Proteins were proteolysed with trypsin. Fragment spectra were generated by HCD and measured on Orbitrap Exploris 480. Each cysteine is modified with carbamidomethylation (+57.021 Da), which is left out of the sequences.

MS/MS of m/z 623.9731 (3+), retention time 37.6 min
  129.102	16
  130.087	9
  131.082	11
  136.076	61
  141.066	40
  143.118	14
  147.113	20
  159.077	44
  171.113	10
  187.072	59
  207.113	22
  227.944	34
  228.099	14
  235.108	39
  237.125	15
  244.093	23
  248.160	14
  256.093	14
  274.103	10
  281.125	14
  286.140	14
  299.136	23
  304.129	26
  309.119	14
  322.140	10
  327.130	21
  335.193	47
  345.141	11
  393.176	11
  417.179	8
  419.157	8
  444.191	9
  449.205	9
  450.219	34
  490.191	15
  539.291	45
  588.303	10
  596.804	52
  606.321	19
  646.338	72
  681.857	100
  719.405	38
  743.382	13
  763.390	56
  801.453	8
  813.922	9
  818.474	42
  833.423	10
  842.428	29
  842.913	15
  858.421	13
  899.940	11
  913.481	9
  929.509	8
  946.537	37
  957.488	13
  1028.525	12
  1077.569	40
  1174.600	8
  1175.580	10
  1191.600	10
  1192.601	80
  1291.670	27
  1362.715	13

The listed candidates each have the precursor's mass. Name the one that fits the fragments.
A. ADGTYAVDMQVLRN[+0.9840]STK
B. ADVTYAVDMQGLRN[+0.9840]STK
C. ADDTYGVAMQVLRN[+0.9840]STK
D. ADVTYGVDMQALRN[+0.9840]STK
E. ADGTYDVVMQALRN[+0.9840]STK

A
b and y ion matches: 22 for A, 10 for B, 13 for C, 10 for D and 15 for E.

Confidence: very high
Identified fragments: 129.102 is y1-H2O, 130.087 is y1-NH3, 136.076 is imm. Y, 143.118 is int(AV-CO), 147.113 is y1, 159.077 is a2, 171.113 is int(AV), 187.072 is b2, 207.113 is int(YA-CO), 235.108 is int(YA), 244.093 is b3, 248.160 is y2, 256.093 is int(DGT-H2O), 274.103 is int(DGT), 286.140 is int(AVD), 304.129 is int(GTY-H2O), 322.140 is int(GTY), 327.130 is b4-H2O, 335.193 is y3, 345.141 is b4, 393.176 is int(GTYA), 417.179 is int(AVDM), 449.205 is int(YAVD), 450.219 is y4, 490.191 is b5-H2O, 539.291 is y9++, 596.804 is y10++, 606.321 is y5, 646.338 is y11++, 681.857 is y12++, 719.405 is y6, 763.390 is y13++, 801.453 is y7-NH3, 818.474 is y7, 833.423 is y15-H2O++, 842.428 is y15++, 899.940 is y16++, 929.509 is y8-NH3, 946.537 is y8, 1077.569 is y9, 1174.600 is y10-H2O, 1175.580 is y10-NH3, 1192.601 is y10, 1291.670 is y11, 1362.715 is y12